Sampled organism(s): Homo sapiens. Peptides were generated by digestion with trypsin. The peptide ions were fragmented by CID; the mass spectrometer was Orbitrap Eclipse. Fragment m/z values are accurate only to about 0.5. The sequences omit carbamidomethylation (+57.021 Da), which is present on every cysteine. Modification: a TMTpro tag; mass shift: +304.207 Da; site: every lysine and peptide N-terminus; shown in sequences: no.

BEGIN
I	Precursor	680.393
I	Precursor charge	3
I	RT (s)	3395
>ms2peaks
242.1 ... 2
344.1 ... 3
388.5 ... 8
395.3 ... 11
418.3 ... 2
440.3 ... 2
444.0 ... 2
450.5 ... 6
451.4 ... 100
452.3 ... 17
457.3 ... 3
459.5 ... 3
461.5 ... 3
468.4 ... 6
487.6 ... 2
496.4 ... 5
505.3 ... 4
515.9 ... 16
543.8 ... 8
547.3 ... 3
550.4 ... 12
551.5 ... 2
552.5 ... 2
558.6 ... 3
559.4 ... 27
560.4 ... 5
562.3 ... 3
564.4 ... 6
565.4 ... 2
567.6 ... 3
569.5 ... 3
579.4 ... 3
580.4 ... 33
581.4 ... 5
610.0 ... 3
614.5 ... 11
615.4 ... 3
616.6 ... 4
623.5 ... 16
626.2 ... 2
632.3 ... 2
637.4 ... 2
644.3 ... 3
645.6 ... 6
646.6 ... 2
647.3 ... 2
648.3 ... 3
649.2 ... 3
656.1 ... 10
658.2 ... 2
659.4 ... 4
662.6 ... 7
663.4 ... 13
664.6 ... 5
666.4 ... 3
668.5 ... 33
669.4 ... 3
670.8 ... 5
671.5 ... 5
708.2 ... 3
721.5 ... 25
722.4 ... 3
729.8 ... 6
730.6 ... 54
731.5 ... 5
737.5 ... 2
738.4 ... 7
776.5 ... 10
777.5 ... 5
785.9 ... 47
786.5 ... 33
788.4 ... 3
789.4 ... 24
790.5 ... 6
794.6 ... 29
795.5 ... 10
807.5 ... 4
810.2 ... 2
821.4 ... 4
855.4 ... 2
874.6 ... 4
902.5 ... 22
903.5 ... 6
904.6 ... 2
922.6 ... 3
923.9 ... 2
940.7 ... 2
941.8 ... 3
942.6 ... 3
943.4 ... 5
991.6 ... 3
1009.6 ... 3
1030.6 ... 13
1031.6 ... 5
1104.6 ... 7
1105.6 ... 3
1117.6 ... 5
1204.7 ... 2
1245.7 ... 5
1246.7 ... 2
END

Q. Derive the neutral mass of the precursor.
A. First m/z − 1.00728, then × 3: 2038.157 Da.

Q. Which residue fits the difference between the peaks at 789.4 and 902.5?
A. The interval measures 113.1 and matches leucine or isoleucine (L/I), residue mass 113.1.

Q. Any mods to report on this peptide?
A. No modification to report.

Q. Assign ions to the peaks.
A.
  451.4 y1 +K
  580.4 y2 +E
  794.6 y4 +LT
  922.6 y5 +Q
  1009.6 y6 +S
  505.3 y6^2
  547.3 b2 +NQ
  789.4 b4 +EL
  395.3 b4^2
  902.5 b5 +L
  1030.6 b6 +Q
  515.9 b6^2
  1117.6 b7 +S
  559.4 b7^2
  1245.7 b8 +Q
  623.5 b8^2
  730.6 b10^2 +LT
  663.4 y3-H2O
  776.5 y4-H2O
  550.4 b7-H2O^2
  614.5 b8-H2O^2
  721.5 b10-H2O^2
  785.9 b11-H2O^2
  452.3 y1 M+1
  581.4 y2 M+1
  664.6 y3-H2O M+1
  790.5 b4 M+1
  795.5 y4 M+1
  903.5 b5 M+1
  1031.6 b6 M+1
  1246.7 b8 M+1

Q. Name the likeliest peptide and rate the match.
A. NQELLQSQLTEK, 99%

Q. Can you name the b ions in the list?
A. b2, b4, b5, b6, b7, b8 and b10.

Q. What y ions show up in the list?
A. y1, y2, y4, y5 and y6.